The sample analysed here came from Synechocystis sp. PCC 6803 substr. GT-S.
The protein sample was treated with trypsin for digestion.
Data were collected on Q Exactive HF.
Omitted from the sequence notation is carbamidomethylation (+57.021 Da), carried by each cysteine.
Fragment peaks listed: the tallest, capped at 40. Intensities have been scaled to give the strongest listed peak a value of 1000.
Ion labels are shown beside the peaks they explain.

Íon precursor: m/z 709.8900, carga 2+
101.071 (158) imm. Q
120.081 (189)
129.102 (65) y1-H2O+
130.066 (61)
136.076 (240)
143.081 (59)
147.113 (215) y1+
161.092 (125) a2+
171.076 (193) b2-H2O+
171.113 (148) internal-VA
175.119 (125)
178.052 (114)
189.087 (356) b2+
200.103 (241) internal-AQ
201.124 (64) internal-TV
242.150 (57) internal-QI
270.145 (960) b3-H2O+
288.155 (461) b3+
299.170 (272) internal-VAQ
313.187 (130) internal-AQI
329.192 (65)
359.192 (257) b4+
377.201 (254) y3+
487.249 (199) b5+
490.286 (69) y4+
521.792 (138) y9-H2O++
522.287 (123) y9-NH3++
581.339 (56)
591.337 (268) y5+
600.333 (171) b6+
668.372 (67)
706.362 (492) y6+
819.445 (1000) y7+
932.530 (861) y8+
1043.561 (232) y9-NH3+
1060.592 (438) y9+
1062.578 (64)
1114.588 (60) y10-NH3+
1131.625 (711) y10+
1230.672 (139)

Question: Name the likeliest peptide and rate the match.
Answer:
1. STVAQIIDTLTEK, probability 0.99